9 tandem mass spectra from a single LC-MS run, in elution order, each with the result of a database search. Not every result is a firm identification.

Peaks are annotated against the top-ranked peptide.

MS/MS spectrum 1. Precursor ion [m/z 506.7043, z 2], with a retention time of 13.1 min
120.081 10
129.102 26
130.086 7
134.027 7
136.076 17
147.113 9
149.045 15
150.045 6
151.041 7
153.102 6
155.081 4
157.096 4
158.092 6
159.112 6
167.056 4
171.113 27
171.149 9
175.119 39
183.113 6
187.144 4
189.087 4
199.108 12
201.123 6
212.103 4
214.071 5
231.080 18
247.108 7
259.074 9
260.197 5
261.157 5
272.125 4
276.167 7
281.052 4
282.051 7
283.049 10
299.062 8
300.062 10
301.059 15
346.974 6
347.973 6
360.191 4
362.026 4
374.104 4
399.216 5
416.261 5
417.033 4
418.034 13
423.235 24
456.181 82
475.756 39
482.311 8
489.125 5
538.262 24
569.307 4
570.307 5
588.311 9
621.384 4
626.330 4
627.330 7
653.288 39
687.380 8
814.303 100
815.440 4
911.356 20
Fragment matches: 175.119 y1, 276.167 y2, 423.235 y3, 538.262 y4, 653.288 y5, 814.303 y6, 911.356 y7, 456.181 y7++, 199.108 b2, 158.092 y1-NH3, 171.113 a2, 231.080 int. PC[+58.0055]-CO, 259.074 int. PC[+58.0055], 374.104 int. PC[+58.0055]D, 489.125 int. PC[+58.0055]DD, 120.081 immonium F
Best candidate: TPC[+58.0055]DDFTR, 0.90
Protein: Progranulin (Grn, P28798)

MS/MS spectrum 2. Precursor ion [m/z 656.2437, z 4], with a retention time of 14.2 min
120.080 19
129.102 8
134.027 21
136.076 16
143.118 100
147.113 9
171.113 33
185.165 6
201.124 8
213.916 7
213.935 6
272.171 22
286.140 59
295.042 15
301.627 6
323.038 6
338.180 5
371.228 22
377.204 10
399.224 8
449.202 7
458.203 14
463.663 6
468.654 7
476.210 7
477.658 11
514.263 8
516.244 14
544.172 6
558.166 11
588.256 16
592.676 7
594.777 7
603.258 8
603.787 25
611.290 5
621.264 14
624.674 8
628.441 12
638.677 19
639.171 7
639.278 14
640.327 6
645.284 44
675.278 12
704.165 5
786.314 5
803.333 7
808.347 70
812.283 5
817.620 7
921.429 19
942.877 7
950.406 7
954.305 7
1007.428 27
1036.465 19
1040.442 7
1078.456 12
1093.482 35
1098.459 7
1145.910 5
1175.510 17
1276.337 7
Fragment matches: 147.113 y1, 377.204 y3, 514.263 y4, 675.278 y5, 803.333 y6, 950.406 y7, 1007.428 y8, 1078.456 y9, 1175.510 y10, 588.256 y10++, 942.877 y15++, 817.620 y19+++, 171.113 b2, 129.102 y1-H2O, 786.314 y6-NH3, 143.118 a2, 120.080 immonium F
Best candidate: AVC[+58.0055]C[+58.0055]EDHIHC[+58.0055]C[+58.0055]PAGFQC[+58.0055]HTEK at M+1, 0.90
Protein: Progranulin (Grn, P28798)

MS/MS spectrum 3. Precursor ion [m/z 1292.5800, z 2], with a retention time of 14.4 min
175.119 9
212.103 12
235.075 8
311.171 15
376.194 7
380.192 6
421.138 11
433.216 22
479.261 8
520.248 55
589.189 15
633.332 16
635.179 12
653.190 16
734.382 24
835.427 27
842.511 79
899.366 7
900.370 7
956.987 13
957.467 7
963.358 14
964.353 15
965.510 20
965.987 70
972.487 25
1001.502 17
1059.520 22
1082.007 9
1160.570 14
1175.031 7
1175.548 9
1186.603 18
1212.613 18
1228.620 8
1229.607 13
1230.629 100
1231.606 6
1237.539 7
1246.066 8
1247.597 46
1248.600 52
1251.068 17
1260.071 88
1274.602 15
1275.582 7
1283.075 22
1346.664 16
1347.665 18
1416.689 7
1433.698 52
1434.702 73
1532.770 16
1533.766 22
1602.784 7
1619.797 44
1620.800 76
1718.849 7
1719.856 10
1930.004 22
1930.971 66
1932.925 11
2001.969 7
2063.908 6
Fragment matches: 175.119 y1, 376.194 y4, 433.216 y5, 520.248 y6, 633.332 y7, 734.382 y8, 835.427 y9, 972.487 y10, 1059.520 y11, 1160.570 y12, 1247.597 y13, 1346.664 y14, 1433.698 y15, 1532.770 y16, 1619.797 y17, 1718.849 y18, 1930.971 y20, 965.987 y20++, 2001.969 y21, 1001.502 y21++, 1082.007 y22++, 1175.031 y24++, 235.075 b2, 421.138 b4, 653.190 b6, 2063.908 b20, 1416.689 y15-NH3, 1602.784 y17-NH3, 957.467 y20-NH3++, 589.189 b6-CH4SO, 635.179 b6-H2O, 1260.071 precursor-CH4SO++, 1283.075 precursor-H2O++, 1248.600 y13 M+1, 1347.665 y14 M+1, 1434.702 y15 M+1, 1533.766 y16 M+1, 1620.800 y17 M+1, 1719.856 y18 M+1
Best candidate: M[+15.9949]SGEC[+58.0055]APN[+0.9840]VSVSVSTSHTTISGGGSR at M+1, 0.90
Protein: Keratin, type II cytoskeletal 1 (KRT1, P04264)

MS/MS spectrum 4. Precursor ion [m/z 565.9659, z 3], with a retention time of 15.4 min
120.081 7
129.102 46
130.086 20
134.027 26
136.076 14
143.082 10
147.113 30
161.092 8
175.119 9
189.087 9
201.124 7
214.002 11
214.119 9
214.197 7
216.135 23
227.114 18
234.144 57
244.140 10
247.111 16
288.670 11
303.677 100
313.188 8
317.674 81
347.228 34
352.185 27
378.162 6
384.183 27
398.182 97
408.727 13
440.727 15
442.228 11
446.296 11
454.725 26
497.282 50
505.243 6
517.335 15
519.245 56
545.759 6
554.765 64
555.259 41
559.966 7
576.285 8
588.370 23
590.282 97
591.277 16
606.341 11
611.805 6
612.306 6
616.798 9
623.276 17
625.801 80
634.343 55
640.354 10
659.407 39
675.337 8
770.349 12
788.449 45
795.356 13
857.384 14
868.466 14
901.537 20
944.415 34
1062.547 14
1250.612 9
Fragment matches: 147.113 y1, 234.144 y2, 347.228 y3, 446.296 y4, 517.335 y5, 588.370 y6, 659.407 y7, 788.449 y8, 901.537 y9, 1062.547 y10, 244.140 b2, 497.282 b5, 634.343 b6, 317.674 b6++, 795.356 b7, 398.182 b7++, 454.725 b8++, 519.245 b9++, 554.765 b10++, 590.282 b11++, 625.801 b12++, 675.337 b13++, 129.102 y1-H2O, 130.086 y1-NH3, 216.135 y2-H2O, 227.114 b2-NH3, 545.759 b10-H2O++, 616.798 b12-H2O++, 559.966 precursor-H2O+++, 143.082 int. AA, 201.124 int. LS, 214.119 int. AAA, 313.188 int. AAAV
Best candidate: SRPVGHC[+58.0055]LEAAAVLSK, 0.90
Protein: Pyruvate dehydrogenase E1 component subunit beta, mitochondrial (Pdhb, Q9D051)

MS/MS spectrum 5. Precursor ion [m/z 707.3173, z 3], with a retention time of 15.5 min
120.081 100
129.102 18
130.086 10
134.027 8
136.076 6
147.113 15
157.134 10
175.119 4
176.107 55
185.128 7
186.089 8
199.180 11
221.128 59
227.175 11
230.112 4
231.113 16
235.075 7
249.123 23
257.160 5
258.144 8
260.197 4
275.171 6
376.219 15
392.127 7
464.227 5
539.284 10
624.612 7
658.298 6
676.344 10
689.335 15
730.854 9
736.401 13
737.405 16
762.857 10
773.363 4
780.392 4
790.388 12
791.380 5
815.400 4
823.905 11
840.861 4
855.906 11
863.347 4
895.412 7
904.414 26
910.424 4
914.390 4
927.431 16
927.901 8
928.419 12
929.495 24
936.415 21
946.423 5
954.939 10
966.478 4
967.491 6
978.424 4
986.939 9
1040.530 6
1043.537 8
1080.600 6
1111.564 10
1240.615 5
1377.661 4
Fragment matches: 147.113 y1, 275.171 y2, 376.219 y3, 539.284 y4, 676.344 y5, 790.388 y6, 464.227 y7++, 1040.530 y8, 1111.564 y9, 1240.615 y10, 1377.661 y11, 689.335 y11++, 762.857 y12++, 855.906 y14++, 936.415 y15++, 624.612 y15+++, 986.939 y16++, 658.298 y16+++, 249.123 b2, 129.102 y1-H2O, 130.086 y1-NH3, 257.160 y2-H2O, 258.144 y2-NH3, 773.363 y6-NH3, 910.424 y7-NH3, 730.854 y12-CH4SO++, 823.905 y14-CH4SO++, 904.414 y15-CH4SO++, 927.901 y15-NH3++, 954.939 y16-CH4SO++, 231.113 b2-H2O, 392.127 b3-H2O, 914.390 b15-H2O++, 978.424 b16-H2O++, 221.128 a2, 157.134 int. AL-CO, 185.128 int. AL, 230.112 int. TQ, 120.081 immonium F, 136.076 immonium Y
Best candidate: FTC[+58.0055]SVM[+15.9949]HEALHNHYTQK, 0.90

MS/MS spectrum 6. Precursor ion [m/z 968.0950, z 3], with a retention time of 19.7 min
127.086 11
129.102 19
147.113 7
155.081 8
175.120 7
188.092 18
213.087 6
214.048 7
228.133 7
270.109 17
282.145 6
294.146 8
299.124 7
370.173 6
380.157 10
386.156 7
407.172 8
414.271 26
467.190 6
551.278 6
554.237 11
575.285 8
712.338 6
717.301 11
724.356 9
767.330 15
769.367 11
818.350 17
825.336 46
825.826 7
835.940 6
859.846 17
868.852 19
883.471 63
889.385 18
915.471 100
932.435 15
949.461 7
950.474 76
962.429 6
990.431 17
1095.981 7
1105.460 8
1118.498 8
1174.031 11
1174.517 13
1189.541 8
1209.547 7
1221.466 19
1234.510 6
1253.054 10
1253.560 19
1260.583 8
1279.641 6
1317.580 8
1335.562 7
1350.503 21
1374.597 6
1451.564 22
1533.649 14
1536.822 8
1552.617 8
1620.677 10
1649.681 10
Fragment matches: 147.113 y1, 414.271 y4, 575.285 y5, 769.367 y7, 932.435 y8, 1118.498 y9, 1189.541 y10, 1260.583 y11, 1174.031 y21++, 1209.547 y22++, 1253.054 y23++, 1374.597 y26++, 155.081 b2, 270.109 b3, 712.338 b9, 1095.981 b22++, 129.102 y1-H2O, 380.157 b5-H2O, 467.190 b6-H2O, 1317.580 b15-NH3, 127.086 a2, 962.429 precursor-NH3+++, 228.133 int. AGV, 407.172 int. WYG, 1253.560 y23++ M+1
Best candidate: GPN[+0.9840]GASAGVAAQHSQC[+58.0055]FAAWYGHC[+58.0055]PGLK, 0.90
Protein: Pyruvate dehydrogenase E1 component subunit beta, mitochondrial (Pdhb, Q9D051)

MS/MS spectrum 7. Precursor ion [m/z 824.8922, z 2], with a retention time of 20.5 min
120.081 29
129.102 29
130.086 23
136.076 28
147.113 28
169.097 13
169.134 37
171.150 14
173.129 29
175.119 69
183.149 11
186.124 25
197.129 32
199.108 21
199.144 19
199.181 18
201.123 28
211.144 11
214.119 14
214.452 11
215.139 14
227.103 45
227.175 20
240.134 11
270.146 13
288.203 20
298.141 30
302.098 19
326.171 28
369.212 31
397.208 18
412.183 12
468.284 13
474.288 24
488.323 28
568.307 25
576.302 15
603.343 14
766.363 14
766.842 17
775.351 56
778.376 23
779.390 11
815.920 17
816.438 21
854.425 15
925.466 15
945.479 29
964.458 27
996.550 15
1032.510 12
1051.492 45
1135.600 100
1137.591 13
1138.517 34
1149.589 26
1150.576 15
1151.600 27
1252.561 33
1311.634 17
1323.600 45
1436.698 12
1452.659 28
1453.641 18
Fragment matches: 175.119 y1, 288.203 y2, 778.376 y6, 964.458 y7, 1051.492 y8, 1138.517 y9, 1252.561 y10, 1323.600 y11, 775.351 y13++, 197.129 b2, 326.171 b3, 397.208 b4, 766.842 y13-NH3++, 169.134 a2, 369.212 a4, 298.141 int. PEA, 412.183 int. PEAN
Best candidate: VPEANSSWM(ox)DT(fo)VIR, 0.55; VPEANSS(fo)WM(ox)DTVIR, 0.10
The site of the modification is ambiguous.

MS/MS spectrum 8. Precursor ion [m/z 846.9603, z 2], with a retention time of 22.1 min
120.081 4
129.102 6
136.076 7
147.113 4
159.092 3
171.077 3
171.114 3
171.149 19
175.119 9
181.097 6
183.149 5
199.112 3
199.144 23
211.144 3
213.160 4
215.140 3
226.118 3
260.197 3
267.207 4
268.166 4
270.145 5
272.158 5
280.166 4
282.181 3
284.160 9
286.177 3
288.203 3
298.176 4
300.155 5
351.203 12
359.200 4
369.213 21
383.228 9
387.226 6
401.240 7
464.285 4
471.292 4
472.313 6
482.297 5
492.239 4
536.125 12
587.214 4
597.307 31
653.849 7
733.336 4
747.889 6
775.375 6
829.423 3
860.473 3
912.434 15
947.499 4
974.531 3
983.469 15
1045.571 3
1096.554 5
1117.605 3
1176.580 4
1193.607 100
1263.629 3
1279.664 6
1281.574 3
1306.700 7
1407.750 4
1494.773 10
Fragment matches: 175.119 y1, 288.203 y2, 983.469 y7, 492.239 y7++, 1096.554 y8, 1193.607 y9, 597.307 y9++, 1306.700 y10, 653.849 y10++, 1407.750 y11, 1494.773 y12, 747.889 y12++, 199.144 b2, 286.177 b3, 387.226 b4, 1176.580 y9-NH3, 268.166 b3-H2O, 369.213 b4-H2O, 482.297 b5-H2O, 171.149 a2, 183.149 int. LP-CO, 211.144 int. LP, 215.140 int. TL, 401.240 int. VSTL, 159.092 immonium W
Best candidate: VVSTLPIT(fo)HQDWLR, 0.85
Formula: C77H121N21O22; Calculated mass: 1691.8995 Da

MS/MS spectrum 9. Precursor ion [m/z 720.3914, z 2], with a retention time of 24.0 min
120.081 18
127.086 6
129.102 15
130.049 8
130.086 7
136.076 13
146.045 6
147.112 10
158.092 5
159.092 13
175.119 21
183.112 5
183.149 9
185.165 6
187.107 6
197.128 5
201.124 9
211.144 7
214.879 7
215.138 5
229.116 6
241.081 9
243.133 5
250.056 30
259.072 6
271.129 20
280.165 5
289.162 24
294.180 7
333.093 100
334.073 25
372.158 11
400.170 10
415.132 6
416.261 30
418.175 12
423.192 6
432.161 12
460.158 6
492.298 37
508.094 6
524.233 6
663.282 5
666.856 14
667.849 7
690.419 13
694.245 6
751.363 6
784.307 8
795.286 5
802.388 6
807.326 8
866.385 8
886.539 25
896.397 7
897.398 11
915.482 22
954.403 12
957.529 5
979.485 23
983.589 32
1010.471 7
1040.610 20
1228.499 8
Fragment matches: 175.119 y1, 690.419 y6, 886.539 y8, 983.589 y9, 492.298 y9++, 1040.610 y10, 271.129 b2, 400.170 b3, 158.092 y1-NH3, 243.133 a2, 294.180 int. PPV
Best candidate: (fo)-LEEGPPVTTVLTR, 0.85
Formula: C63H106N16O22; Calculated mass: 1438.7668 Da; Protein: Pyruvate dehydrogenase E1 component subunit alpha, somatic form, mitochondrial (Pdha1, P35486)

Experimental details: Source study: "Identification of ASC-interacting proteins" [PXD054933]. The sample under study is from Mus musculus. BMDMs primed with LPS (500 ng/mL, 4 h) then ATP (5 mM, 20 min); lysates immunoprecipitated with anti-ASC antibody; LC-MS/MS on Q Exactive HF. Recorded for this sample: material: bone marrow-derived macrophages; genotype: Asc knockout; treatment: LPS plus ATP; dose: LPS 500 ng/mL, ATP 5 mM; extract: anti-ASC immunoprecipitation. Digested with trypsin. Precursors were fragmented using HCD; instrument: Q Exactive HF.